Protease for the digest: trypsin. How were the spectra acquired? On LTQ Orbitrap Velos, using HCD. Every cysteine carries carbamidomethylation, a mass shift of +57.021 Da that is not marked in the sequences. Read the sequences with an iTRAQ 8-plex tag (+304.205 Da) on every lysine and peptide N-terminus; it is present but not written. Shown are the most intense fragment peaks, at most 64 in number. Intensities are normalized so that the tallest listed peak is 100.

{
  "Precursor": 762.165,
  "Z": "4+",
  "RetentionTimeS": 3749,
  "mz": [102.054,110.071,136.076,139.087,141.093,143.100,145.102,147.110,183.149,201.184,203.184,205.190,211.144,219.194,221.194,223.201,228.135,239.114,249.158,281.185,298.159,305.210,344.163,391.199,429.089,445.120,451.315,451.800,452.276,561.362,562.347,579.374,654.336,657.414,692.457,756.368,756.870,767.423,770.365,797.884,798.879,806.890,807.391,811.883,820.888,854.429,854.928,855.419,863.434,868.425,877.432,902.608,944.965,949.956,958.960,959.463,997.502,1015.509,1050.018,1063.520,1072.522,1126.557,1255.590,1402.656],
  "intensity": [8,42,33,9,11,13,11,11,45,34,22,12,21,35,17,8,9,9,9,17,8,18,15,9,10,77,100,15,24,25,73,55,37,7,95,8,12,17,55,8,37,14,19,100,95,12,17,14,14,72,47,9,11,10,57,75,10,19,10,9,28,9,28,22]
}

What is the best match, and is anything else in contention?
FSDLTEEEFHTIYLNPLLQK
Confidence: 0.99

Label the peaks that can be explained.
102.054 = Imm-E | 110.071 = Imm-H | 136.076 = Imm-Y | 183.149 = int(PL-CO) | 211.144 = int(PL) | 228.135 = int(LN) | 239.114 = int(HT) | 305.210 = tag ion | 391.199 = int(YLN) | 451.315 = y1 | 451.800 = y5++ | 452.276 = b1 | 561.362 = y2-H2O | 562.347 = y2-NH3 | 579.374 = y2 | 654.336 = b3 | 692.457 = y3 | 767.423 = b4 | 770.365 = b10++ | 811.883 = b11-H2O++ | 820.888 = b11++ | 868.425 = b12-H2O++ | 877.432 = b12++ | 902.608 = y5 | 949.956 = b13-H2O++ | 958.960 = b13++ | 959.463 = b13++ isotope | 997.502 = b6 | 1015.509 = b14++ | 1063.520 = b15-H2O++ | 1072.522 = b15++ | 1126.557 = b7 | 1255.590 = b8 | 1402.656 = b9

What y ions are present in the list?
y1, y2, y3 and y5.

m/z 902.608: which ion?
Ion y5 is the peak at m/z 902.608: the last 5 residues (PLLQK), charge 1+.